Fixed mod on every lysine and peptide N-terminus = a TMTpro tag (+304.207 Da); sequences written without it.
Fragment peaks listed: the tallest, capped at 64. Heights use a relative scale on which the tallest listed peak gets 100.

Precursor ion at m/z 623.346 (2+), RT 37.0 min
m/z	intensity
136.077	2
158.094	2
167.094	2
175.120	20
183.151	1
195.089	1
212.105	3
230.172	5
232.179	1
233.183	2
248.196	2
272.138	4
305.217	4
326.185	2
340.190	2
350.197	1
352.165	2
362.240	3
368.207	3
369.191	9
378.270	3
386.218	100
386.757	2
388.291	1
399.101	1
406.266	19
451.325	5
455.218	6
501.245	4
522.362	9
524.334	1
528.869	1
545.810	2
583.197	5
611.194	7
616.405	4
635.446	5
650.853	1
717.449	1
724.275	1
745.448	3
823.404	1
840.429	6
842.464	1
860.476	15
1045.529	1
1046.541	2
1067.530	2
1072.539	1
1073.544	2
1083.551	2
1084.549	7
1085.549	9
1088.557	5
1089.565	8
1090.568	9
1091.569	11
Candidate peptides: {"TPLEDPNR": "98%"}
Mods: only the fixed ones
Matched intensity: 63%
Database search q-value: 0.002
Interpreted peaks: 386.218: y3 | 175.120: y1 | 406.266: b1 | 860.476: b5 | 369.191: y3-NH3 | 840.429: y7 | 455.218: internal-PLED | 305.217: intact tag | 501.245: y4 | 272.138: y2-NH3 | 616.405: b3 | 745.448: b4 | 212.105: internal-PN | 368.207: y3-H2O | 378.270: a1 | 158.094: y1-NH3 | 340.190: internal-PLE | 823.404: y7-NH3 | 842.464: b5-H2O | 717.449: a4

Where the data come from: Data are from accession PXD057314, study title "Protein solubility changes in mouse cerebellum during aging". Species of origin: Mus musculus. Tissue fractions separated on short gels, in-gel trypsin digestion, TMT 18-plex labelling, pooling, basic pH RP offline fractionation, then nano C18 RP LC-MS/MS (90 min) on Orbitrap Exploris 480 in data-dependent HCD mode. Sample details: run type: fraction series; material: cerebellum; fraction: 42. For digestion, trypsin was used. Acquisition details: instrument Orbitrap Exploris 480, fragmentation HCD.